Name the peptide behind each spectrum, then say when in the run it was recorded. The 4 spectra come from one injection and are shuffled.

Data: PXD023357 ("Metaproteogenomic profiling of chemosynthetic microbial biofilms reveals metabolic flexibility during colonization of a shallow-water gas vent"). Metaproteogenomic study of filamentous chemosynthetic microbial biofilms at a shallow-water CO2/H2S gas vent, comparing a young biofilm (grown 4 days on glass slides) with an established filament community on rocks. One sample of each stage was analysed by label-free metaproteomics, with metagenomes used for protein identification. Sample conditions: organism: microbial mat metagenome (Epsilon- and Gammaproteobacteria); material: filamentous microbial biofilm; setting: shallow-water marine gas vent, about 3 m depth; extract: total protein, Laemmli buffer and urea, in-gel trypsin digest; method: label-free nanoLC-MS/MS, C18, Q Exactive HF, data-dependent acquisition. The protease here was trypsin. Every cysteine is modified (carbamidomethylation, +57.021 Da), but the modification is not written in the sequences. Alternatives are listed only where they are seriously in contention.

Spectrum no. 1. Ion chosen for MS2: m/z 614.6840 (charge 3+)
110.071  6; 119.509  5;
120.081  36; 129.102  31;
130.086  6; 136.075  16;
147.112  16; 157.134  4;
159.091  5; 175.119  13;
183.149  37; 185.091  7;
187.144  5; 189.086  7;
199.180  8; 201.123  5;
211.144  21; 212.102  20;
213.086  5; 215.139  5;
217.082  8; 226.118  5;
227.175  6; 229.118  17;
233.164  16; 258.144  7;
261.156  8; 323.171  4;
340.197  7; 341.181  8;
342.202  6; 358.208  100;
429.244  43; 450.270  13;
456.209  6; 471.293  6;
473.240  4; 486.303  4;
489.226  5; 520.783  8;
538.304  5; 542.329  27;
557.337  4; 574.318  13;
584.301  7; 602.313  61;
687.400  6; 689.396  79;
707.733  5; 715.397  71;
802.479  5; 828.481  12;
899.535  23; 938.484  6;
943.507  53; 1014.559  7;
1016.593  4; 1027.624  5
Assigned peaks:
147.11 → y(1) +K
261.16 → y(2) +N
358.21 → y(3) +P
429.24 → y(4) +A
542.33 → y(5) +I
689.40 → y(6) +F
802.48 → y(7) +I
899.54 → y(8) +P
450.27 → y(8)++
1014.56 → y(9) +D
489.23 → b(5)
602.31 → b(6) +I
715.40 → b(7) +I
828.48 → b(8) +I
943.51 → b(9) +D
520.78 → b(10)++ +P
129.10 → y(1)-H2O
130.09 → y(1)-NH3
340.20 → y(3)-H2O
341.18 → y(3)-NH3
584.30 → b(6)-H2O
574.32 → a(6)
687.40 → a(7)
183.15 → internal PI-CO
185.09 → internal DP-CO
189.09 → internal SE-CO
199.18 → internal II-CO
201.12 → internal ID-CO
211.14 → internal PI
212.10 → internal PN
213.09 → internal DP
217.08 → internal SE
227.18 → internal II
229.12 → internal ID
258.14 → internal SGI
342.20 → internal IID
471.29 → internal PIFI
473.24 → internal DPIF
120.08 → Imm-F
Call: KSESGIIIDPIFIAPNK
Reliability: 0.99
Could also be: none
Elution time: 131.3 minutes

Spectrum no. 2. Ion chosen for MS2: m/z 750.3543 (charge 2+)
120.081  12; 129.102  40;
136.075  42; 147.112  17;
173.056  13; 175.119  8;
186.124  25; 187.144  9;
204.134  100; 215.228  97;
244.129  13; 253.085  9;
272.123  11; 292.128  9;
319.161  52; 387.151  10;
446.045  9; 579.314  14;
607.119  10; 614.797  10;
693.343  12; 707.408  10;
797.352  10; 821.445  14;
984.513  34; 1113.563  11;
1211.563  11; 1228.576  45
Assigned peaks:
147.11 → y(1) +K
204.13 → y(2) +G
319.16 → y(3) +D
579.31 → y(5) +FI
707.41 → y(6) +K
821.45 → y(7) +N
984.51 → y(8) +Y
1113.56 → y(9) +E
1228.58 → y(10) +D
614.80 → y(10)++
173.06 → b(2) +DG
272.12 → b(3) +V
387.15 → b(4) +D
129.10 → y(1)-H2O
186.12 → y(2)-H2O
1211.56 → y(10)-NH3
244.13 → a(3)
120.08 → Imm-F
136.08 → Imm-Y
Call: DGVDEYNKFIDGK
Reliability: 0.99
Could also be: none
Elution time: 84.2 minutes

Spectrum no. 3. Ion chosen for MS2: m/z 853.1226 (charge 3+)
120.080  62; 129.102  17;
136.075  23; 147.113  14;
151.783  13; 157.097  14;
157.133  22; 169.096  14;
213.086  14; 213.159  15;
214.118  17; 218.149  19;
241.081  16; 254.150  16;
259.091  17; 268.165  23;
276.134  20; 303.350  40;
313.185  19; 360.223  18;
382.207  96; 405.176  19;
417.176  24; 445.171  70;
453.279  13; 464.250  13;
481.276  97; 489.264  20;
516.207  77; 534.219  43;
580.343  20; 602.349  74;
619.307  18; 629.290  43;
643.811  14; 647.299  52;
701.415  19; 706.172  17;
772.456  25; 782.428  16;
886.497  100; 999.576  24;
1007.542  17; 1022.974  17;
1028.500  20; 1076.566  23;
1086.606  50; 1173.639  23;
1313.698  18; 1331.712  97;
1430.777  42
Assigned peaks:
147.11 → y(1) +K
218.15 → y(2) +A
360.22 → y(4) +AA
489.26 → y(5) +E
602.35 → y(6) +L
701.42 → y(7) +V
772.46 → y(8) +A
886.50 → y(9) +N
999.58 → y(10) +I
1086.61 → y(11) +S
1173.64 → y(12) +S
1331.71 → y(14) +GT
1430.78 → y(15) +V
259.09 → b(2) +EE
534.22 → b(5) +GFA
647.30 → b(6) +I
1028.50 → b(10)
129.10 → y(1)-H2O
1313.70 → y(14)-H2O
241.08 → b(2)-H2O
445.17 → b(4)-H2O
516.21 → b(5)-H2O
629.29 → b(6)-H2O
619.31 → a(6)
157.10 → internal VG
169.10 → internal PA
213.16 → internal VL
214.12 → internal VN
268.17 → internal PAV
276.13 → internal GFA
313.19 → internal VNV
382.21 → internal PAVN
405.18 → internal EGFA
481.28 → internal PAVNV
580.34 → internal PAVNVV
120.08 → Imm-F
Call: EEGFAIPAVNVVGTSSINAVLEAAAK
Reliability: 0.99
Could also be: none
Elution time: 154.8 minutes

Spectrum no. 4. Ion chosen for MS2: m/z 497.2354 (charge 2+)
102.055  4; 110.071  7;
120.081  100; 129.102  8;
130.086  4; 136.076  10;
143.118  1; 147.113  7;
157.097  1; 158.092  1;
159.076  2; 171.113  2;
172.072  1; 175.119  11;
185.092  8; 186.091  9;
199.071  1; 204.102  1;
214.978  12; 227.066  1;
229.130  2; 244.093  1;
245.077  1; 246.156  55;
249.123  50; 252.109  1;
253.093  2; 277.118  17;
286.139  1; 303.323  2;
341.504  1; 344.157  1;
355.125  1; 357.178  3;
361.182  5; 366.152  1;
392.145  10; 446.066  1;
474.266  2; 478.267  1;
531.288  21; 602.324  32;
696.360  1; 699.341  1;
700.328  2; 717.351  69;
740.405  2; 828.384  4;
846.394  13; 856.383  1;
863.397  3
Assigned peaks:
175.12 → y(1) +R
246.16 → y(2) +A
361.18 → y(3) +D
474.27 → y(4) +L
531.29 → y(5) +G
602.32 → y(6) +A
717.35 → y(7) +D
846.39 → y(8) +E
277.12 → b(2) +FE
392.15 → b(3) +D
158.09 → y(1)-NH3
229.13 → y(2)-NH3
344.16 → y(3)-NH3
699.34 → y(7)-H2O
700.33 → y(7)-NH3
828.38 → y(8)-H2O
249.12 → a(2)
143.12 → internal GL-CO
171.11 → internal GL
227.07 → internal ED-H2O
244.09 → internal DAG
245.08 → internal ED
286.14 → internal GLD
357.18 → internal DAGL
102.06 → Imm-E
120.08 → Imm-F
Call: FEDAGLDAR
Reliability: 0.99
Could also be: none
Elution time: 51.8 minutes